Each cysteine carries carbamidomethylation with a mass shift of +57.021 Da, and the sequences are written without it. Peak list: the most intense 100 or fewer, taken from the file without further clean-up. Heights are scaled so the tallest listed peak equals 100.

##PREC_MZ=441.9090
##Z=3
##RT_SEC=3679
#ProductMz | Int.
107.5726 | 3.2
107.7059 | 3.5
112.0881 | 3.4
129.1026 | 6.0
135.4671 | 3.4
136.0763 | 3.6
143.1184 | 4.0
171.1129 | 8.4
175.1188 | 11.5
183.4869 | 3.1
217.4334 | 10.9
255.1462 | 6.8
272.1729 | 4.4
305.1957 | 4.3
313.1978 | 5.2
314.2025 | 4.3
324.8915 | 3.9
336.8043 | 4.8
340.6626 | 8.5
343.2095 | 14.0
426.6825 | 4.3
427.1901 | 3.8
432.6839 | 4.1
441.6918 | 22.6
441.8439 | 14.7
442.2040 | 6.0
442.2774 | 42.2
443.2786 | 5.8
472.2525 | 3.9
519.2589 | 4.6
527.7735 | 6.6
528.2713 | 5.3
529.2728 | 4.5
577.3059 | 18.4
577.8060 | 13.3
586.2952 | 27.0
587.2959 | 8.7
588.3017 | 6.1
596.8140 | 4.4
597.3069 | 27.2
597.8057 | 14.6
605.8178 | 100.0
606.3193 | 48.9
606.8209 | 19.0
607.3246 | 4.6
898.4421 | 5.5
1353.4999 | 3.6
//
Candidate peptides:
#1 LGVRPSQGGEAPR - 99%
PTMs: none | Formula: C55H94N20O18 | Precursor error: -0.2 ppm | Intensity explained: 69% | Protein: Fibronectin (FN1, P02751) | Location: 1117-1129
Peak identities:
m/z 175.1188: y1
m/z 272.1729: y2
m/z 343.2095: y3
m/z 472.2525: y4
m/z 586.2952: y6
m/z 898.4421: y9
m/z 527.7735: y10^2
m/z 577.3059: y11^2
m/z 605.8178: y12^2
m/z 171.1129: b2
m/z 255.1462: y2-NH3
m/z 519.2589: y10-NH3^2
m/z 596.8140: y12-H2O^2
m/z 597.3069: y12-NH3^2
m/z 143.1184: a2
m/z 313.1978: int(GVR)
m/z 112.0881: immonium R-NH3
m/z 528.2713: y10^2 M+1
m/z 577.8060: y11^2 M+1
m/z 587.2959: y6 M+1
m/z 588.3017: y6 M+2
m/z 597.8057: y12-NH3^2 M+1
m/z 606.3193: y12^2 M+1
m/z 606.8209: y12^2 M+2
m/z 607.3246: y12^2 M+3

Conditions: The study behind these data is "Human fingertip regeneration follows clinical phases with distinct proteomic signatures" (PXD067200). Organism(s): Homo sapiens. Conditions of this sample: material: wound fluid; clinical group: fingertip amputation wound; treatment: silicone finger cap. Peptides were generated by digestion with trypsin. Mass spectrometer used: Q Exactive HF.